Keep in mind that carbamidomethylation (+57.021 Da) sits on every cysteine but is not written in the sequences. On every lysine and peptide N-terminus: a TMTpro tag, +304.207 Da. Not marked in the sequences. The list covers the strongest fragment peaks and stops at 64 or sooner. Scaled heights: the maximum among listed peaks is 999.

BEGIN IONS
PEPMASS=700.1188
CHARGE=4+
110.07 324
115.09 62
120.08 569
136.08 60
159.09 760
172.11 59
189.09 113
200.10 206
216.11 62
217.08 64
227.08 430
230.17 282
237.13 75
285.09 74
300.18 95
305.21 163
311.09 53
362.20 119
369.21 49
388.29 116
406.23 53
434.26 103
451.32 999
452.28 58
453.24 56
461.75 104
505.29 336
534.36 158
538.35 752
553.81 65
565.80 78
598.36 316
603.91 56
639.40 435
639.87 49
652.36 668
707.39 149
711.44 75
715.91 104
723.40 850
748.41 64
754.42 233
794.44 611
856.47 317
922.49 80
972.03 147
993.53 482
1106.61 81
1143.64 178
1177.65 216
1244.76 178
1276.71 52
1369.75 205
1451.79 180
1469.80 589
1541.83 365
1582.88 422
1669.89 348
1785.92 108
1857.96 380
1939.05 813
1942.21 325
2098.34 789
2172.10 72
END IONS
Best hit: EAFAAQALAVHQQMGWDTSK (confidence 99%)
Chemical formula: C112[13C]14H195N29[15N]4O36S; Matched intensity: 58%; Cleavages seen: 18 of 19; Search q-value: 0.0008; Precursor neutral mass: 2796.446 Da; Termini: one end was not made by the enzyme; Stretches of unproven order: M14-G15
Fragment annotation:
110.07: imm H
120.08: imm F
159.09: imm W
172.11: int(AQ-CO)
189.09: int(TS)
200.10: int(AQ)
217.08: int(DT)
237.13: int(VH)
305.21: intact tag
434.26: b1
451.32: y1
461.75: y5-H2O 2+
505.29: b2
538.35: y2
639.40: y3
652.36: b3
707.39: b11 2+
723.40: b4
754.42: y4
794.44: b5
922.49: b6
993.53: b7
1106.61: b8
1177.65: b9
1276.71: b10
1541.83: b12
1669.89: b13
1857.96: b15

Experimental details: Enzymatic digestion was performed using trypsin. Measured on Orbitrap Exploris 480. Charge deconvolution was applied to those fragments whose charge was readable.